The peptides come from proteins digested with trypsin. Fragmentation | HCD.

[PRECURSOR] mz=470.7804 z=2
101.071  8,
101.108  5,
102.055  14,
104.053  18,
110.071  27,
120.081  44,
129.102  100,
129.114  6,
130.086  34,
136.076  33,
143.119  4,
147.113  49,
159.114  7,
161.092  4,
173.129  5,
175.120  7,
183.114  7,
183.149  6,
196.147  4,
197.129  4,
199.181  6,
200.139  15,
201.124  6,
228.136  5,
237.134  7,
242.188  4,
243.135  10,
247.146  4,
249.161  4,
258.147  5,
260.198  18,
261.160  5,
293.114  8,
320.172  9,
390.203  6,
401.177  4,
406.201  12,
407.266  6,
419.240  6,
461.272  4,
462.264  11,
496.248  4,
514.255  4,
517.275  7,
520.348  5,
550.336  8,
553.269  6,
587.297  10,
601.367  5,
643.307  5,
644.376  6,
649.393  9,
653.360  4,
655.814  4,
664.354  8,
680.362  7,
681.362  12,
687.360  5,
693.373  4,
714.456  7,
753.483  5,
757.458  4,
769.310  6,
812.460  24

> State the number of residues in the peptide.
It has 7 residues.

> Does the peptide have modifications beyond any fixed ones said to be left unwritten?
Nope.

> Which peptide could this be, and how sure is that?
KYELFIK [firm, 98%]

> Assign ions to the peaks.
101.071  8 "none",
101.108  5 "a1",
102.055  14 "imm(E)",
104.053  18 "none",
110.071  27 "none",
120.081  44 "imm(F)",
129.102  100 "y1-H2O",
129.114  6 "none",
130.086  34 "y1-NH3",
136.076  33 "imm(Y)",
143.119  4 "none",
147.113  49 "y1",
159.114  7 "none",
161.092  4 "none",
173.129  5 "none",
175.120  7 "none",
183.114  7 "none",
183.149  6 "none",
196.147  4 "none",
197.129  4 "none",
199.181  6 "none",
200.139  15 "none",
201.124  6 "none",
228.136  5 "none",
237.134  7 "none",
242.188  4 "y2-H2O",
243.135  10 "none",
247.146  4 "none",
249.161  4 "none",
258.147  5 "none",
260.198  18 "y2",
261.160  5 "none",
293.114  8 "none",
320.172  9 "none",
390.203  6 "ELF internal",
401.177  4 "none",
406.201  12 "YEL internal",
407.266  6 "y3",
419.240  6 "none",
461.272  4 "none",
462.264  11 "precursor-NH3 2+",
496.248  4 "none",
514.255  4 "none",
517.275  7 "none",
520.348  5 "y4",
550.336  8 "none",
553.269  6 "YELF internal",
587.297  10 "none",
601.367  5 "none",
643.307  5 "none",
644.376  6 "none",
649.393  9 "y5",
653.360  4 "none",
655.814  4 "none",
664.354  8 "none",
680.362  7 "none",
681.362  12 "b5",
687.360  5 "none",
693.373  4 "none",
714.456  7 "none",
753.483  5 "none",
757.458  4 "none",
769.310  6 "none",
812.460  24 "y6"

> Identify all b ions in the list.
b5.

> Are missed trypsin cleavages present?
1 altogether: after K1.

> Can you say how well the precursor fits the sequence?
Calculated m/z: 470.7788; error: +3.5 ppm.